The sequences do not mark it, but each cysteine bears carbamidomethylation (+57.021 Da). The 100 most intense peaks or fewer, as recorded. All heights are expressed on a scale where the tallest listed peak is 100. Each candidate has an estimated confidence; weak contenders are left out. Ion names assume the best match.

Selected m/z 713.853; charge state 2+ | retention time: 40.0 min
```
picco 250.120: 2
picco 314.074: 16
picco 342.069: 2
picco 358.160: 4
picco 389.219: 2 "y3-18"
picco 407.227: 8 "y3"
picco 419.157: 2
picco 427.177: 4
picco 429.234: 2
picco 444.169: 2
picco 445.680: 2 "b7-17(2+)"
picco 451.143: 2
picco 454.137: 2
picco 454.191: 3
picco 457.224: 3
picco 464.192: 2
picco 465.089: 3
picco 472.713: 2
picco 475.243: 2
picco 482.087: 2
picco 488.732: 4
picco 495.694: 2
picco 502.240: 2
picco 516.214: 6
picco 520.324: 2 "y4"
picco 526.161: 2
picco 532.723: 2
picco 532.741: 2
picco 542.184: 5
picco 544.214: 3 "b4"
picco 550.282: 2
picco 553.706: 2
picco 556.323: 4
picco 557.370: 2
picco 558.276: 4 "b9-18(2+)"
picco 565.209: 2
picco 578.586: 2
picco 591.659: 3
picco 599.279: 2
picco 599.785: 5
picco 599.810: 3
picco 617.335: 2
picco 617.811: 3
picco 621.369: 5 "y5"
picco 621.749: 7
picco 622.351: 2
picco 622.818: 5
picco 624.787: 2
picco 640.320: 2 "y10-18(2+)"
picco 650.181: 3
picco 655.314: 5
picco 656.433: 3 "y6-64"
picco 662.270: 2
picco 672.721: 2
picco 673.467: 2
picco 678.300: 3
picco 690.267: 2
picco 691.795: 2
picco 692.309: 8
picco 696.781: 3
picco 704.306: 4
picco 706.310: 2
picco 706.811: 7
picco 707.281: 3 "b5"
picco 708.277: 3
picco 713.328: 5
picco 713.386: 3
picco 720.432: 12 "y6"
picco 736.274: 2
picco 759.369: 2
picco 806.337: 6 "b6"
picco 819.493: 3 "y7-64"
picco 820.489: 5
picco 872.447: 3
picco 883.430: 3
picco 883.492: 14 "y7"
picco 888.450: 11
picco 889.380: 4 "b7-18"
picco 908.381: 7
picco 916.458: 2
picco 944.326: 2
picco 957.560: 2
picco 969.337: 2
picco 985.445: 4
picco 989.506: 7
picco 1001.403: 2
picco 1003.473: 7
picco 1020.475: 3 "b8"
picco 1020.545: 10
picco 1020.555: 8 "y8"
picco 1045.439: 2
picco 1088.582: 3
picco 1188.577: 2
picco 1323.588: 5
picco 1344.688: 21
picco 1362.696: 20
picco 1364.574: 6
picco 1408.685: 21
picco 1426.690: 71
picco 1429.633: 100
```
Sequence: ENYHYVTILM(+15.99)K [0.90]
Calculated mass: 1425.6962 Da
Bonds covered: 6 of 10
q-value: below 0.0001
Protein match: Nucleotide triphosphate diphosphatase NUDT15 (NUDT15, A0AAA9T5E4)
Organism: Bos taurus
Neutral mass: 1425.691 Da

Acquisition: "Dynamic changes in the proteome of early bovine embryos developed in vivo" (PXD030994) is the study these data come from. The sample analysed here came from Bos taurus. Conditions of this sample: strain: Holstein (donor dams); material: pooled embryos; setting: developed in vivo; time: 8-12 cell stage. Proteins were digested with trypsin. Tandem mass spectra were obtained on timsTOF Pro.